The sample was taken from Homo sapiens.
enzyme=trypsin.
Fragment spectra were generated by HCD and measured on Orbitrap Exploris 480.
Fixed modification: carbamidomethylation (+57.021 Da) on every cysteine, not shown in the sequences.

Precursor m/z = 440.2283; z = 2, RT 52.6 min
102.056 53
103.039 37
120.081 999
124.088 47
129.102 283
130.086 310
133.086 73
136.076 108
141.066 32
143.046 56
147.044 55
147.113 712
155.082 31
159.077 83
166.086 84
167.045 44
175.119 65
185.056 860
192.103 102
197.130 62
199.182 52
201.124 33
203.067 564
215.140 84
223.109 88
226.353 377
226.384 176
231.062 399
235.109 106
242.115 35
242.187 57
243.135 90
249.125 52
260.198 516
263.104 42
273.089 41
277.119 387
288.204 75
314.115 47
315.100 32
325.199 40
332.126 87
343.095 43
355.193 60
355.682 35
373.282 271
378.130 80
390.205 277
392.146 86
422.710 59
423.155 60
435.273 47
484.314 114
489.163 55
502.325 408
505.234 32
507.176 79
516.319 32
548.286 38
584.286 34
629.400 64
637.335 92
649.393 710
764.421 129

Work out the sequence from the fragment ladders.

The precursor has m/z 440.2283 and charge 2+, which gives a neutral mass of 878.442 Da.

y ions: C-terminus first, starting mass water plus a proton (19.018):
y1 147.113: +128.095 = K
y2 260.198: +113.085 = L/I
y3 373.282: +113.084 = L/I
y4 502.325: +129.043 = E
y5 649.393: +147.068 = F
y6 764.421: +115.028 = D
Remaining mass between the last y ion and MH+: 115.03 = D

b ladder, read from the N-terminal end, beginning with a proton (1.007):
b2 231.062: +230.055 = a gap consistent with D + D
b3 378.130: +147.068 = F
b4 507.176: +129.046 = E
Final b -> MH+ less water: 354.26 = an unresolved gap

The match is DDFEILK (calculated mass 878.439 Da). The masses do not tell L from I, so that choice is not read from the ladders.

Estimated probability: 0.99
Ion assignments: 147.11 y1 | 260.20 y2 | 373.28 y3 | 502.33 y4 | 649.39 y5 | 325.20 y5++ | 764.42 y6 | 231.06 b2 | 378.13 b3 | 507.18 b4 | 129.10 y1-H2O | 130.09 y1-NH3 | 242.19 y2-H2O | 484.31 y4-H2O | 489.16 b4-H2O | 203.07 a2 | 215.14 int(EI-CO) | 235.11 int(DF-CO) | 243.14 int(EI) | 249.13 int(FE-CO) | 263.10 int(DF) | 277.12 int(FE) | 390.21 int(FEI) | 392.15 int(DFE) | 505.23 int(DFEI) | 102.06 immonium E | 120.08 immonium F